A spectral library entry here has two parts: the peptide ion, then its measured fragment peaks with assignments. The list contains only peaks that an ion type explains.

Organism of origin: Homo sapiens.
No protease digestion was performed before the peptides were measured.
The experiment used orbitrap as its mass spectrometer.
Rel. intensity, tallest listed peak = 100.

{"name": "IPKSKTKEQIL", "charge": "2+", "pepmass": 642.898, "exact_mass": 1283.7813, "Mz": [183.149,211.144,226.155,245.186,339.239,630.382,731.431,859.524,946.559,1012.616,1040.608,1074.653,1125.701,1153.695,1171.701,1284.789], "i": [4,4,8,2,2,1,2,2,14,7,53,24,11,44,81,100], "ion": ["a2","b2","int(PK)","y2","b3","y5","y6","y7","y8","a9","b9","y9","a10","b10","y10","parent"]}
Confidence: 99%